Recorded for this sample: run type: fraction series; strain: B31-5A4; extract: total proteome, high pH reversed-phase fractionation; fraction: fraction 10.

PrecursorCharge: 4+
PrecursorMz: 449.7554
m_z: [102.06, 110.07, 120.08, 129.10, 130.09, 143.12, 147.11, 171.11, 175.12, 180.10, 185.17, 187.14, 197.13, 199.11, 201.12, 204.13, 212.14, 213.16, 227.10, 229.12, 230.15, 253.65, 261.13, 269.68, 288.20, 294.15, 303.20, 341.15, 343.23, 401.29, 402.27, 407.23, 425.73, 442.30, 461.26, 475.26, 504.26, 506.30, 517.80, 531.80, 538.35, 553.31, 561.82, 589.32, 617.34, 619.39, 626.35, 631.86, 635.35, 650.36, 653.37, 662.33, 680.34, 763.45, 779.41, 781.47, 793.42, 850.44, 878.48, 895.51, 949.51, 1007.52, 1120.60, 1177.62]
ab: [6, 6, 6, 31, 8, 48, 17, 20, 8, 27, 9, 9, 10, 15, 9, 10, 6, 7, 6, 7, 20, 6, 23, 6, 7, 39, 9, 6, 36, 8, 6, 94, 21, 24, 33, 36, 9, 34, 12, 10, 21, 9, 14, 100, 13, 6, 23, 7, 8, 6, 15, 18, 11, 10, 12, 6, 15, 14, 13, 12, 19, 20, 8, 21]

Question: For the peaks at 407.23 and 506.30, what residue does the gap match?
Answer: Observed difference: 99.07. Matching residue: valine (V). Residue mass: 99.07.

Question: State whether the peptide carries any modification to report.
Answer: Yes. Reportable: oxidation on M15.

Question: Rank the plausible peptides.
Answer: GLEDKHIGVIDLVLM(+15.99)K
Certainty: near certain

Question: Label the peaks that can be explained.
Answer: 102.06 -> E immonium; 110.07 -> H immonium; 129.10 -> y1-18; 130.09 -> y1-17; 143.12 -> a2; 147.11 -> y1; 171.11 -> b2; 185.17 -> int. VI-28; 201.12 -> int. ID-28; 213.16 -> int. VI; 229.12 -> int. ID; 230.15 -> y2-64; 253.65 -> y4^2; 261.13 -> int. LM(+15.99); 294.15 -> y2; 343.23 -> y3-64; 407.23 -> y3; 425.73 -> b8^2; 442.30 -> y4-64; 475.26 -> b9^2; 506.30 -> y4; 531.80 -> b10^2; 589.32 -> b11^2; 619.39 -> y5; 662.33 -> b6-18; 680.34 -> b6; 793.42 -> b7; 850.44 -> b8; 949.51 -> b9; 1177.62 -> b11

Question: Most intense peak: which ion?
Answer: The ion b11^2 accounts for m/z 589.32: the first 11 residues (GLEDKHIGVID), charge 2+.